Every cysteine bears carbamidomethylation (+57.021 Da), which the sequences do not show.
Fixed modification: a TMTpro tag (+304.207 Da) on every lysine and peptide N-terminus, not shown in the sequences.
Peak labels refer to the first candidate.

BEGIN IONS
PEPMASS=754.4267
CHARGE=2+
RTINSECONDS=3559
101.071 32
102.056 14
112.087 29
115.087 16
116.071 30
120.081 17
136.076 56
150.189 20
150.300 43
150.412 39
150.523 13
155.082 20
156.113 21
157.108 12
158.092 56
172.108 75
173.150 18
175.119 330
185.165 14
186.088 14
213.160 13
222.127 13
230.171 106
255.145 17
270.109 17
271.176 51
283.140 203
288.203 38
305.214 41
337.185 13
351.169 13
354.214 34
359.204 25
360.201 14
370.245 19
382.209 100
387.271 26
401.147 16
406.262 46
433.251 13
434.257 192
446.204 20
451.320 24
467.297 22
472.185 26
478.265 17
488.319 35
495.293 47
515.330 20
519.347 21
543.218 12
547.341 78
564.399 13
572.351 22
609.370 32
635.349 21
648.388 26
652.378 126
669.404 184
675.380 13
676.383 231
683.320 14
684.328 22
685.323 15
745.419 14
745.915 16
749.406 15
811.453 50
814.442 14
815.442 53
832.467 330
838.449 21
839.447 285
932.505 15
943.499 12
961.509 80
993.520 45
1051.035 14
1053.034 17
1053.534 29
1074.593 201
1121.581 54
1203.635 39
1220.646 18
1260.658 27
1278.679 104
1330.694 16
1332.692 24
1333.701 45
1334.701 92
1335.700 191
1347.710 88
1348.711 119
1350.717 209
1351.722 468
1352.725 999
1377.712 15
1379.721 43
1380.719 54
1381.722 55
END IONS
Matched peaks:
* 175.119 = y1+
* 288.203 = y2+
* 387.271 = y3+
* 515.330 = y4+
* 572.351 = y5+
* 669.404 = y6+
* 832.467 = y7+
* 961.509 = y8+
* 1074.593 = y9+
* 434.257 = b1+
* 547.341 = b2+
* 676.383 = b3+
* 839.447 = b4+
* 993.520 = b6+
* 1121.581 = b7+
* 1220.646 = b8+
* 157.108 = y1-H2O+
* 158.092 = y1-NH3+
* 271.176 = y2-NH3+
* 370.245 = y3-NH3+
* 652.378 = y6-NH3+
* 815.442 = y7-NH3+
* 943.499 = y8-H2O+
* 406.262 = a1+
* 519.347 = a2+
* 648.388 = a3+
* 811.453 = a4+
* 745.419 = precursor-H2O++
* 745.915 = precursor-NH3++
* 283.140 = int. PGQ
* 382.209 = int. PGQV
* 446.204 = int. YPGQ
* 495.293 = int. PGQVL
* 101.071 = imm(Q)
* 102.056 = imm(E)
* 112.087 = imm(R-NH3)
* 136.076 = imm(Y)
* 305.214 = tag ion
Top candidate: EIEYPGQVLR
Match confidence: near certain, 99%
PTMs: only the fixed ones
Formula: C62[13C]7H111N15[15N]2O20
Calculated monoisotopic mass: 1506.8367 Da
Intensity explained: 47%
Bond coverage: 9 of 9
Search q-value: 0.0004
Order taken from the database: none

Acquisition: Organism of origin: Arabidopsis thaliana. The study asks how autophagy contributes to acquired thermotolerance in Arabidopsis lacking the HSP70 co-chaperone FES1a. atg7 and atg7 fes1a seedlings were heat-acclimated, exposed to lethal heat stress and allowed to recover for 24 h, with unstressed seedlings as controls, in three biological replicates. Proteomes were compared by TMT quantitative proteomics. Conditions of this sample: material: seedlings; medium: MS solid medium. Digestion: trypsin. Tandem mass spectra were obtained on Q Exactive HF by means of HCD fragmentation.